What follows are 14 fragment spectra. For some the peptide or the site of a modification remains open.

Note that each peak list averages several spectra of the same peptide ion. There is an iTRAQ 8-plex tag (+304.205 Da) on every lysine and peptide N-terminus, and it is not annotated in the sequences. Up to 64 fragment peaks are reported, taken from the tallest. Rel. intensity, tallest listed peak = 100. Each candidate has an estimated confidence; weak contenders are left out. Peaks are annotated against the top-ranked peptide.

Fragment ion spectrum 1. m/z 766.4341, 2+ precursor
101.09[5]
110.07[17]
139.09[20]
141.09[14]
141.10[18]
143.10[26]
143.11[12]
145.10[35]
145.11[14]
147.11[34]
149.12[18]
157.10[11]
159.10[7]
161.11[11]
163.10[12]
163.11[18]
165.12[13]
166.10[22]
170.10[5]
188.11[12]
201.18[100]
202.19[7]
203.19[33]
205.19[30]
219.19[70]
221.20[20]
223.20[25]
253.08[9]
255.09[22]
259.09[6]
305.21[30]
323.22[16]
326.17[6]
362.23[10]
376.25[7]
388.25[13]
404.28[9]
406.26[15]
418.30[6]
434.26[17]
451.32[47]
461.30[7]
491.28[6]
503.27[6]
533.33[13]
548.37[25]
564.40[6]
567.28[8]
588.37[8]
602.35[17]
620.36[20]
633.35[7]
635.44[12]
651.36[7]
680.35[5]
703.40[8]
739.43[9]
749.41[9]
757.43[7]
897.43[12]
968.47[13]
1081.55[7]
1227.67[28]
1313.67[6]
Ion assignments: 451.32: y1, 564.40: y2, 635.44: y3, 406.26: b1, 651.36: b4, 897.43: b6, 968.47: b7, 1081.55: b8, 633.35: b4-H2O, 757.43: precursor-H2O^2+, 305.21: whole tag
Best candidate: TTGSMDALK (prob. 90%)

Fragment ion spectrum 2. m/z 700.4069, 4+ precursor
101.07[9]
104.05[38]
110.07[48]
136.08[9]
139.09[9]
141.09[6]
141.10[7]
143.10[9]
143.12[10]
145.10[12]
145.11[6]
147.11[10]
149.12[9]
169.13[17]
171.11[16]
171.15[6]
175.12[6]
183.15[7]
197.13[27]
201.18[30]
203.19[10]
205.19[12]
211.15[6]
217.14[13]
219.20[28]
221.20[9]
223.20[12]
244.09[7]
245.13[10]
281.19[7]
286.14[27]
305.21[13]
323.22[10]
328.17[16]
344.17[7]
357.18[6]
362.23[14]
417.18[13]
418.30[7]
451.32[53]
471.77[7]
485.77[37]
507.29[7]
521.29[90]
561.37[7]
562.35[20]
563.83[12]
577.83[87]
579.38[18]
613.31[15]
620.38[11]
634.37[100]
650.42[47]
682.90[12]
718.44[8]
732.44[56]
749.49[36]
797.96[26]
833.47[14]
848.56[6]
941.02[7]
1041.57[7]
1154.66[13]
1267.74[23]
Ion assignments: 451.32: y1, 579.38: y2, 650.42: y3, 749.49: y4, 848.56: y5, 718.44: b5, 833.47: b6, 485.77: b7^2+, 1041.57: b8, 521.29: b8^2+, 1154.66: b9, 577.83: b9^2+, 1267.74: b10, 634.37: b10^2+, 682.90: b11^2+, 732.44: b12^2+, 797.96: b13^2+, 561.37: y2-H2O, 562.35: y2-NH3, 143.12: int. LG-CO, 169.13: int. PV-CO, 171.11: int. LG, 183.15: int. IP-CO, 197.13: int. PV, 211.15: int. IP, 217.14: int. ML-CO, 244.09: int. GAD, 245.13: int. ML, 286.14: int. LGD, 328.17: int. PVM, 357.18: int. LGDA, 417.18: int. MLGD, 613.31: int. PVMLGD, 101.07: imm(Q), 104.05: imm(M), 110.07: imm(H), 305.21: whole tag
Best candidate: TLAGADHAIIPVMLGDAVVAQK (prob. 99%)

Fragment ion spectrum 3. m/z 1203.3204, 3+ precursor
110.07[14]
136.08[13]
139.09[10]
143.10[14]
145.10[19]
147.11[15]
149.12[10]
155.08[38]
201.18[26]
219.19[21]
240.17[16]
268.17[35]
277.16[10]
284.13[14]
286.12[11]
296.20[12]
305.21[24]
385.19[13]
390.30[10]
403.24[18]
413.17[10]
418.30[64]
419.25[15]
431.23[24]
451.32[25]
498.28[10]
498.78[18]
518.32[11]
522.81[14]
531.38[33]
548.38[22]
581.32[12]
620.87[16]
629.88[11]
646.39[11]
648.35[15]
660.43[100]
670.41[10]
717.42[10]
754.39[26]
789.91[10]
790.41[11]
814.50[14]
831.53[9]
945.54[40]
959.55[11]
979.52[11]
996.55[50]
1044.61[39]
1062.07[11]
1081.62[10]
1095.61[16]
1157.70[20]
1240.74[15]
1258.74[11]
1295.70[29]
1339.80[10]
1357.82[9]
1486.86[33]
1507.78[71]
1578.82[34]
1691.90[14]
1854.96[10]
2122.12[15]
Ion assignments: 451.32: y1, 1081.62: y7, 831.53: b5, 646.39: y9-H2O^2+, 814.50: b5-NH3, 110.07: imm(H), 136.08: imm(Y), 305.21: whole tag
Best candidate: QTLAISTDTLVAGNHFLPDIDPADLAYK (prob. 60%) or SNDGETPEGIGFAIPFQLATKIM[Oxidation]DK (prob. 15%) or another sequence or form (prob. 25%)
More than one sequence is compatible with the scan.

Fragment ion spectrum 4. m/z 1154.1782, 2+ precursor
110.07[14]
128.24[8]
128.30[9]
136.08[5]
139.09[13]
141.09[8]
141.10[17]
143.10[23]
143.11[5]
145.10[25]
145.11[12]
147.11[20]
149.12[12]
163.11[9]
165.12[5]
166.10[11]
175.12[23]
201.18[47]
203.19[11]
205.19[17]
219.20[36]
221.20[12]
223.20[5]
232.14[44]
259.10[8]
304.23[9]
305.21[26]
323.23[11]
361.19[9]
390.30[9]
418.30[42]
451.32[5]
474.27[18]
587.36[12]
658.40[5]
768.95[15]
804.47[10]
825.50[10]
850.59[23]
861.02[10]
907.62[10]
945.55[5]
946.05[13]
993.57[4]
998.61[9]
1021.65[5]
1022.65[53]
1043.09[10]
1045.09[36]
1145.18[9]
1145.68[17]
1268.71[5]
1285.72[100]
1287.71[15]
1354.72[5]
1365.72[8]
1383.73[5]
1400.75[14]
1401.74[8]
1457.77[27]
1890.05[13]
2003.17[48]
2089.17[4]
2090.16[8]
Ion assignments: 175.12: y1, 232.14: y2, 361.19: y3, 474.27: y4, 587.36: y5, 658.40: y6, 998.61: y9, 1285.72: y12, 1400.75: y13, 1457.77: y14, 1890.05: y15, 945.55: y15^2+, 418.30: b1, 850.59: b2, 907.62: b3, 1022.65: b4, 768.95: b9^2+, 825.50: b10^2+, 861.02: b11^2+, 1268.71: y12-NH3, 1383.73: y13-NH3, 390.30: a1, 1145.18: precursor-H2O^2+, 1145.68: precursor-NH3^2+, 305.21: whole tag, 1401.74: y13 iso1
Best candidate: LKGN[Deamidated]TGENLLALLEGR (prob. 99%)

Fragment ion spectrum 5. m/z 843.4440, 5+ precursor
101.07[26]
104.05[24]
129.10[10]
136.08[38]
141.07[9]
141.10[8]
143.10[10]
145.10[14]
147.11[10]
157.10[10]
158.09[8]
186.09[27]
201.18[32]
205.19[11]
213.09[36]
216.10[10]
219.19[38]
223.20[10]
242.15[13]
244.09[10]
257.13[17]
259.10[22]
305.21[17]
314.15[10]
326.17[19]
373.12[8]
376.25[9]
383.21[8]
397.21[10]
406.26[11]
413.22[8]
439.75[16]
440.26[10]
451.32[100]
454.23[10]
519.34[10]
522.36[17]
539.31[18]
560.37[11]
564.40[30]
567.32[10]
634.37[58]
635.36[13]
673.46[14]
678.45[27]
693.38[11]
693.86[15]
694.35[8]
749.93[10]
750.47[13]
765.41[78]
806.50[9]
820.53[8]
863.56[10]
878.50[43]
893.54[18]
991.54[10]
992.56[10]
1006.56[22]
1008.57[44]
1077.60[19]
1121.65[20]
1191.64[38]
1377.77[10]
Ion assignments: 451.32: y1, 564.40: y2, 678.45: y3, 806.50: y4, 893.54: y5, 1008.57: y6, 1121.65: y7, 1377.77: y10, 406.26: b1, 519.34: b2, 634.37: b3, 765.41: b4, 878.50: b5, 1006.56: b6, 1077.60: b7, 1191.64: b8, 991.54: y6-NH3, 129.10: int. GV-CO, 157.10: int. GV, 158.09: int. AN-CO, 186.09: int. AN, 213.09: int. PD, 216.10: int. TN, 242.15: int. IQ, 244.09: int. NE, 257.13: int. ANA, 314.15: int. QAN, 326.17: int. PDL, 397.21: int. PDLA, 454.23: int. PDLAG, 567.32: int. PDLAGI, 101.07: imm(Q), 104.05: imm(M), 136.08: imm(Y), 305.21: whole tag, 992.56: y6-NH3 iso1
Best candidate: TIDMIQANPDLAGIYGTNEGSTLGVANAIDSQNLK (prob. 90%)

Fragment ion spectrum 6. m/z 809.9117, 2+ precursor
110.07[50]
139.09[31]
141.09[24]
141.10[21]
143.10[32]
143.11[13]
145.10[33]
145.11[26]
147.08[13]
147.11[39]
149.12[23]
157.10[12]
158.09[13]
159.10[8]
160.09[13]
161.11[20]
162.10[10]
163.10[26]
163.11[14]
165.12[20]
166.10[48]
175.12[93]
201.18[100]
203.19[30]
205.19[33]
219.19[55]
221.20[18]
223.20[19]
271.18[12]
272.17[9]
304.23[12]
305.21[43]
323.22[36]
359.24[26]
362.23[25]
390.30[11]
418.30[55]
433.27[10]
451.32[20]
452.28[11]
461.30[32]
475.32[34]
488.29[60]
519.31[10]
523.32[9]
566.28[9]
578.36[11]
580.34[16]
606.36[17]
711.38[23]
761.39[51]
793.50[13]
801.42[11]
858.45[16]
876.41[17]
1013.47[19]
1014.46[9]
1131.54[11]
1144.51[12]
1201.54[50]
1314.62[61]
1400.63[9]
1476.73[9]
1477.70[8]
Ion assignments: 175.12: y1, 359.24: y3, 488.29: y4, 761.39: y7, 876.41: y8, 1013.47: y9, 1144.51: y10, 1201.54: y11, 418.30: b1, 475.32: b2, 606.36: b3, 858.45: b5, 1131.54: b8, 566.28: b8^2+, 158.09: y1-NH3, 271.18: y2-NH3, 390.30: a1, 578.36: a3, 801.42: precursor-NH3^2+, 110.07: imm(H), 305.21: whole tag, 1014.46: y9 iso1
Best candidate: LGMHDASDEALR (prob. 99%)

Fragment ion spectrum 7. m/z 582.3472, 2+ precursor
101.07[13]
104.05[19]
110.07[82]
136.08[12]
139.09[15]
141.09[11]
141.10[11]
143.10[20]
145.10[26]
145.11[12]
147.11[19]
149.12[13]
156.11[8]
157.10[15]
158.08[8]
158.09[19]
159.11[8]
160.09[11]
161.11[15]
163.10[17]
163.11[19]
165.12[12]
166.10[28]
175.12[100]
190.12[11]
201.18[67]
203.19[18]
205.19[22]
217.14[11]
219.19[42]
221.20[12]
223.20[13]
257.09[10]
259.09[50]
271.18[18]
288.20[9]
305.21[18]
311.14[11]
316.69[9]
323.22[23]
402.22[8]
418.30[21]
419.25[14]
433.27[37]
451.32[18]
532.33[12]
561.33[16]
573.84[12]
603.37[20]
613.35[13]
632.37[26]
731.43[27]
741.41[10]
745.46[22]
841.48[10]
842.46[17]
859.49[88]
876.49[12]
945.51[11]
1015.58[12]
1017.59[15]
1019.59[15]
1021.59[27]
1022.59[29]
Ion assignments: 175.12: y1, 288.20: y2, 419.25: y3, 532.33: y4, 603.37: y5, 731.43: y6, 433.27: b1, 561.33: b2, 632.37: b3, 745.46: b4, 876.49: b5, 158.09: y1-NH3, 271.18: y2-NH3, 402.22: y3-NH3, 573.84: precursor-NH3^2+, 101.07: imm(Q), 104.05: imm(M), 305.21: whole tag
Best candidate: QQALMLR (prob. 99%)

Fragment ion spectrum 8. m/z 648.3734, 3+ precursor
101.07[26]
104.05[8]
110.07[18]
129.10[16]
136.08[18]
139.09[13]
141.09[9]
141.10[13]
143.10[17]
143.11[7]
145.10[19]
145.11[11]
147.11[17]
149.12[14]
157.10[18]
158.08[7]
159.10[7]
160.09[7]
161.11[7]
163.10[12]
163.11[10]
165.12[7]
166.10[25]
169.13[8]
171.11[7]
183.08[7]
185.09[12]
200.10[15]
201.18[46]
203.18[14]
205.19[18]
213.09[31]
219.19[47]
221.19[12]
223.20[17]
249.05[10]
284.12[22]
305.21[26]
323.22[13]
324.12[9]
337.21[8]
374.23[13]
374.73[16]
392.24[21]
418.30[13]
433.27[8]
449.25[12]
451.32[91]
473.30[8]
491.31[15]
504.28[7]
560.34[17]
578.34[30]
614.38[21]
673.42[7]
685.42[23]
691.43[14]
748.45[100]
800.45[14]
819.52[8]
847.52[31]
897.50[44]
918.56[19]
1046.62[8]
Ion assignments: 451.32: y1, 614.38: y2, 685.42: y3, 800.45: y4, 897.50: y5, 449.25: y5^2+, 392.24: b1, 491.31: b2, 578.34: b3, 691.43: b4, 748.45: b5, 847.52: b6, 918.56: b7, 1046.62: b8, 504.28: y6-H2O^2+, 473.30: b2-H2O, 560.34: b3-H2O, 673.42: b4-H2O, 819.52: a6, 129.10: int. GV-CO, 157.10: int. GV, 171.11: int. LG, 185.09: int. PD-CO, 200.10: int. AQ, 213.09: int. PD, 284.12: int. PDA, 101.07: imm(Q), 136.08: imm(Y), 305.21: whole tag
Best candidate: SVSLGVAQPDAYK (prob. 99%)

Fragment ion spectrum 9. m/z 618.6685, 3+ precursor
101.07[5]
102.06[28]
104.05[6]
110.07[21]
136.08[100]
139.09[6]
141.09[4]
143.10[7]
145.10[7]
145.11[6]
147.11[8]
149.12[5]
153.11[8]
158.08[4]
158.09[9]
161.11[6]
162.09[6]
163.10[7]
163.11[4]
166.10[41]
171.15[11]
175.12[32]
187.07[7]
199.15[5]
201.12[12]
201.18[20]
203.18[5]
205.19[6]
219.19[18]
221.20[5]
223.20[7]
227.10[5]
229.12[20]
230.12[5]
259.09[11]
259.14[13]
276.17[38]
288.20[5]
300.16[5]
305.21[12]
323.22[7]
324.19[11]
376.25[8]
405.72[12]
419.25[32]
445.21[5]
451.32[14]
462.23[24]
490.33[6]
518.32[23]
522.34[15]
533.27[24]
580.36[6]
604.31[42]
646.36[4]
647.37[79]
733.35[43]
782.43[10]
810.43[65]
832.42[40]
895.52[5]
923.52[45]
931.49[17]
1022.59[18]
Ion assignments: 175.12: y1, 276.17: y2, 462.23: y4, 533.27: y5, 604.31: y6, 733.35: y7, 832.42: y8, 931.49: y9, 419.25: b1, 518.32: b2, 647.37: b3, 810.43: b4, 923.52: b5, 1022.59: b6, 158.09: y1-NH3, 259.14: y2-NH3, 445.21: y4-NH3, 490.33: a2, 782.43: a4, 895.52: a5, 171.15: int. VV-CO, 187.07: int. GE, 199.15: int. VV, 201.12: int. VE-CO, 229.12: int. VE, 300.16: int. VEA, 102.06: imm(E), 136.08: imm(Y), 305.21: whole tag, 230.12: int. VE iso1
Best candidate: NVEYLVVEAAGETR (prob. 99%)

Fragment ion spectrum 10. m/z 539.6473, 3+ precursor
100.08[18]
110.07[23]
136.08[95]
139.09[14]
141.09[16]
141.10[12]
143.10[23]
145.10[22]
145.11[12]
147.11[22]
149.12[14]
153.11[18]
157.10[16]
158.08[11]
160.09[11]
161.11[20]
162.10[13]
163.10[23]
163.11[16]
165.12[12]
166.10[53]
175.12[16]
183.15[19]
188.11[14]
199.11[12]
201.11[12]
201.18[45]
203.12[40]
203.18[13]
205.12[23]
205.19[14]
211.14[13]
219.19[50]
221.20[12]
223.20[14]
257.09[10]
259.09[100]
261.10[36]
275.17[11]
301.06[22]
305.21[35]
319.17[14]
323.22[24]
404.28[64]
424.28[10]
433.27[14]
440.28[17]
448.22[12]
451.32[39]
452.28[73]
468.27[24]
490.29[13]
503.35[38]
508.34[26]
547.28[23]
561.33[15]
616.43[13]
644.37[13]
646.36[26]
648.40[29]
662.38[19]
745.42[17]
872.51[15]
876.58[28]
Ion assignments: 175.12: y1, 319.17: y3, 160.09: y3^2+, 448.22: y4, 547.28: y5, 646.36: y6, 745.42: y7, 433.27: b1, 490.29: b2, 561.33: b3, 662.38: b4, 872.51: b6, 644.37: b4-H2O, 305.21: whole tag
Best candidate: QGATPLVVVEGSR (prob. 90%)

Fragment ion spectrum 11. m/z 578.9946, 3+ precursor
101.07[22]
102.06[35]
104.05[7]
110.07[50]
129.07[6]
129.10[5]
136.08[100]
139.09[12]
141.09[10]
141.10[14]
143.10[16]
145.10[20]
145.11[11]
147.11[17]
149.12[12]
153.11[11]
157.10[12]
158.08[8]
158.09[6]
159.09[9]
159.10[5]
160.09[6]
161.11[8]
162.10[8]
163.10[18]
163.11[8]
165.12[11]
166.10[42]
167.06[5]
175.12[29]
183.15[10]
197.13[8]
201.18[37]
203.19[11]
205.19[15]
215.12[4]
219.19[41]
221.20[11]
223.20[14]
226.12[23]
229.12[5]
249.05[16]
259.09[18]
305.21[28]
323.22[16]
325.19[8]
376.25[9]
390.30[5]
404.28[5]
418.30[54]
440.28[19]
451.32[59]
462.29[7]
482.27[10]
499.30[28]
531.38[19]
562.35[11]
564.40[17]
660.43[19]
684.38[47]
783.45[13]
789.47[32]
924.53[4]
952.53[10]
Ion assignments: 175.12: y1, 499.30: y4, 684.38: y6, 783.45: y7, 418.30: b1, 531.38: b2, 660.43: b3, 789.47: b4, 952.53: b5, 158.09: y1-NH3, 482.27: y4-NH3, 390.30: a1, 924.53: a5, 325.19: int. PQV, 101.07: imm(Q), 102.06: imm(E), 136.08: imm(Y), 305.21: whole tag
Best candidate: LLEEYVGQPQVR (prob. 99%)

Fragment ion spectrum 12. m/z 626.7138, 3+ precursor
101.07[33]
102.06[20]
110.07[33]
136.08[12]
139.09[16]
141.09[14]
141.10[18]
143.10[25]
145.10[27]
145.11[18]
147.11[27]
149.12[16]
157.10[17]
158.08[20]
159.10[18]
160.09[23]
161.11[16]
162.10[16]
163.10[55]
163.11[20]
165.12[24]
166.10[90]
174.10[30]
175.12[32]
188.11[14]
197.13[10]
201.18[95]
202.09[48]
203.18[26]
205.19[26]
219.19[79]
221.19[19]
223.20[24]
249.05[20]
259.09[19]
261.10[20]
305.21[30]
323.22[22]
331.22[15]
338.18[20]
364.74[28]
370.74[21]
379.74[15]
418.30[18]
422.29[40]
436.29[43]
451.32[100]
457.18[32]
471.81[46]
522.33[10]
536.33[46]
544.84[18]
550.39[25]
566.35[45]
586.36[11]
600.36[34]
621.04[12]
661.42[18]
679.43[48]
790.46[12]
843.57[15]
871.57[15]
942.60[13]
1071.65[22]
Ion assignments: 451.32: y1, 566.35: y2, 679.43: y3, 661.42: b3, 331.22: b3^2+, 379.74: b4^2+, 871.57: b5, 436.29: b5^2+, 942.60: b6, 471.81: b6^2+, 1071.65: b7, 536.33: b7^2+, 600.36: b8^2+, 790.46: y4-NH3, 370.74: b4-H2O^2+, 843.57: a5, 621.04: precursor-NH3^3+, 101.07: imm(Q), 102.06: imm(E), 305.21: whole tag
Best candidate: RLSPIAEQLDK (prob. 99%)

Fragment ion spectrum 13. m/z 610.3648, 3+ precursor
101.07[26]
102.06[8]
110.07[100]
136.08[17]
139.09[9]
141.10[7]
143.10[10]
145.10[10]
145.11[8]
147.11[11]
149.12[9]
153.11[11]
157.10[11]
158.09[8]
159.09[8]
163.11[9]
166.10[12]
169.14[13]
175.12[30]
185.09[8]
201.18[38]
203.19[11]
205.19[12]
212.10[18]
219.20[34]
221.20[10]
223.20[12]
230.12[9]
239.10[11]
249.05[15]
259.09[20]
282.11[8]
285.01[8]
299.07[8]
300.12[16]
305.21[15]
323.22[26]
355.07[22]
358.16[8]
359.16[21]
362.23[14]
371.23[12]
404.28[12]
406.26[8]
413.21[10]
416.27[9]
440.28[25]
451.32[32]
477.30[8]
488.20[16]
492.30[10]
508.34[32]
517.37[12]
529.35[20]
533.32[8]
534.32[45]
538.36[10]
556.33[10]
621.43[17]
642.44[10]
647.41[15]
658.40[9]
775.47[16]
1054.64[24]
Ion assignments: 175.12: y1, 416.27: y4, 529.35: y5, 642.44: y6, 1054.64: y10, 406.26: b1, 477.30: b2, 534.32: b3, 647.41: b4, 775.47: b5, 158.09: y1-NH3, 101.07: imm(Q), 305.21: whole tag
Best candidate: TAGLQPSDLIIVAAR (prob. 99%)

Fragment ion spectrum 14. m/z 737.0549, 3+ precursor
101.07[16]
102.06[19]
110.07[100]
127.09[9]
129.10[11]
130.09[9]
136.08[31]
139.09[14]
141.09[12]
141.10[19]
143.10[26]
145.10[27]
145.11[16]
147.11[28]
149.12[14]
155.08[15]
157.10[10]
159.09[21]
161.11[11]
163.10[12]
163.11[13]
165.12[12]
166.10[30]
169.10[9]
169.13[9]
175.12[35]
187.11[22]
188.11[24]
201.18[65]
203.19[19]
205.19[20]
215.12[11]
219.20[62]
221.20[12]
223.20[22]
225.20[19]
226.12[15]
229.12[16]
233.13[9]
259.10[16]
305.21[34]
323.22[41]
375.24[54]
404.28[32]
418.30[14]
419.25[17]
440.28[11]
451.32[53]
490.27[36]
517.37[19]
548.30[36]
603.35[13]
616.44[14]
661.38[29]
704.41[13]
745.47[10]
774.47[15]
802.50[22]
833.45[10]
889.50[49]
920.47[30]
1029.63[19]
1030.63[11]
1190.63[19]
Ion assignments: 175.12: y1, 375.24: y3, 490.27: y4, 603.35: y5, 704.41: y6, 833.45: y7, 920.47: y8, 419.25: b1, 548.30: b2, 661.38: b3, 774.47: b4, 889.50: b5, 1190.63: b8, 102.06: imm(E), 305.21: whole tag
Best candidate: NELLDVSDVSETIN[Deamidated]SIR (prob. 99%)

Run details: The origin of the sample is Escherichia coli. Fragmentation: HCD.